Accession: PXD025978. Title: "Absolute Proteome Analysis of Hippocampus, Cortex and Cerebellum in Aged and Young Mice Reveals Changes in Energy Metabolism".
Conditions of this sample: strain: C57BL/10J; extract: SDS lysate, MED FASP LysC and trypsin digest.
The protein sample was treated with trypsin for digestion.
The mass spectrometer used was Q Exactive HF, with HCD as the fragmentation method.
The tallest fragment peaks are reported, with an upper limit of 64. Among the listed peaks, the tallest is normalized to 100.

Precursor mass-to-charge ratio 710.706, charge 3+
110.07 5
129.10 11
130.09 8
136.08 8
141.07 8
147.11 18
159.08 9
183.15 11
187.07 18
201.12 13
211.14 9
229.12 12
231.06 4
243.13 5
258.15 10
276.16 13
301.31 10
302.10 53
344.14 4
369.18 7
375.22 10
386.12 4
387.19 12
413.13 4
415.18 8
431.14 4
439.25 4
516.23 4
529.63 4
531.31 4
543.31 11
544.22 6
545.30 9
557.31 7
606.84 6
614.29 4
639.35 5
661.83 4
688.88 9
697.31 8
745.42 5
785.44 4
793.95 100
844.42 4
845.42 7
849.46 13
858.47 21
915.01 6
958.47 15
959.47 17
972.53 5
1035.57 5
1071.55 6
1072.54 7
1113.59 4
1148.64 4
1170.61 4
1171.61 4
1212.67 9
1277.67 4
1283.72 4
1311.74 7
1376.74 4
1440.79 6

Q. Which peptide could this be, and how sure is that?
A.
- ADDLEPIVELGRGAYGVVEK (confidence 0.99)

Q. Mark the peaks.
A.
793.95 y15^2
302.10 b3
858.47 y16^2
147.11 y1
187.07 b2
276.16 y2
201.12 int(DL-CO)
849.46 y16-H2O^2
387.19 a4
229.12 int(DL)
129.10 y1-H2O
183.15 int(PI-CO)
375.22 y3
258.15 y2-H2O
688.88 y13^2
211.14 int(PI)
159.08 a2
136.08 imm Y
415.18 b4
130.09 y1-NH3
915.01 y17^2
544.22 b5
243.13 int(LE)
972.53 y18^2
745.42 y14^2
1035.57 y10
639.35 y12^2
344.14 int(DDL)
531.31 y5
439.25 int(EPIV)
516.23 a5
1277.67 y12
785.44 y15-NH3^2
1148.64 y11
1376.74 y13
231.06 int(DD)
Likely interfering peptide: GRIAVGSDSDLVIWDPDALK, charge 3, m/z 709.70; its peaks: y5 543.31, y7 844.42, b11 1071.55, b12 1170.61